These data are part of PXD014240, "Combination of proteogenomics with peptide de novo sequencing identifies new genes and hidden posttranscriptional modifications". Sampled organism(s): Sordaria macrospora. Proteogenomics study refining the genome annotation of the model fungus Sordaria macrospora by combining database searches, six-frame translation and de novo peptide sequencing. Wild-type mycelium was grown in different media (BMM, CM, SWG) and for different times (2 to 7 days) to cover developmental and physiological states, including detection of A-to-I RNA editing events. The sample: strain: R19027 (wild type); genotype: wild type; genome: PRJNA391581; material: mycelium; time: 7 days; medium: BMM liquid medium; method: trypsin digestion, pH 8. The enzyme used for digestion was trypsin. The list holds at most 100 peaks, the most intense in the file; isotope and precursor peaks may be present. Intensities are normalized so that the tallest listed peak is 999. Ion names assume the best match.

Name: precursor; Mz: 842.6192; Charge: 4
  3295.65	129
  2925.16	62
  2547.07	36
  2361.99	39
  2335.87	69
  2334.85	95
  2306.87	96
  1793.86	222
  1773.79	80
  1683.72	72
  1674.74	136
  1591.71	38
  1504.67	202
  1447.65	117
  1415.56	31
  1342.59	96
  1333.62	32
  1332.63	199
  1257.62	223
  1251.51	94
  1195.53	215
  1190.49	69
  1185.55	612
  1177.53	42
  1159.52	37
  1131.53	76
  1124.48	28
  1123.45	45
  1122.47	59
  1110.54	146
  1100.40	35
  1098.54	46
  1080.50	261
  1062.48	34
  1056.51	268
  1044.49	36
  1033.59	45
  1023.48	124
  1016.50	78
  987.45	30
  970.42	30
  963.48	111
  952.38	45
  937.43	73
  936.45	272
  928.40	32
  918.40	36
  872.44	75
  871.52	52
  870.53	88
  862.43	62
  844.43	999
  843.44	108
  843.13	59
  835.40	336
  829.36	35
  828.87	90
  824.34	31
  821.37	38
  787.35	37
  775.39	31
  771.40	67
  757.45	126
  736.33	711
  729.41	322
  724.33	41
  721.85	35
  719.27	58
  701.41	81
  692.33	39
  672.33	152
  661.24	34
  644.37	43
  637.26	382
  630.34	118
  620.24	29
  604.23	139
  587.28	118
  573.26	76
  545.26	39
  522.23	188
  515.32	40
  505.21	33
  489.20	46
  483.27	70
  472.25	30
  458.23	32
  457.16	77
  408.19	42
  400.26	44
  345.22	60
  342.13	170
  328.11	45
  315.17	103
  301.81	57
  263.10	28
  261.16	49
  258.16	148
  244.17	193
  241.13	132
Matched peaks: 244.17 is y2 | 315.17 is b3 | 345.22 is y3 | 515.32 is y5 | 545.26 is b5 | 644.37 is y6 | 692.33 is b6 | 757.45 is y7 | 821.37 is b7 | 870.53 is y8 | 918.40 is b8-18 | 1033.59 is y9 | 1122.47 is b10 | 1251.51 is b11 | 1793.86 is y15 | 2306.87 is a19 | 2334.85 is b19 | 2547.07 is y21
Rank 1: KDATEFEDADEYC(+57.02)PHC(+57.02)DNHYILEAVTPK, 90%
Theoretical neutral mass: 3366.4445 Da | Mass error: +0.9 ppm | Neutral mass: 3366.448 Da | Order not fixed by the main ion series: K1-A3, T4-E5, D8-D10, Y12-C13, P14-H19, A24-V25, P27-K28
Probably co-isolated: TRPGAFVDPDEFDGSTVVDNM(+15.99)NK (3+, m/z 843.05): 258.16 is b2 | 261.16 is y2 | 408.19 is y3 | 483.27 is b5 | 522.23 is y4 | 630.34 is b6 | 637.26 is y5 | 729.41 is b7 | 736.33 is y6 | 835.40 is y7 | 844.43 is b8 | 936.45 is y8 | 1023.48 is y9 | 1056.51 is b10 | 1080.50 is y10 | 1185.55 is b11 | 1195.53 is y11 | 1332.63 is b12 | 1342.59 is y12 | 1447.65 is b13 | 1504.67 is b14 | 1591.71 is b15 | 1683.72 is y15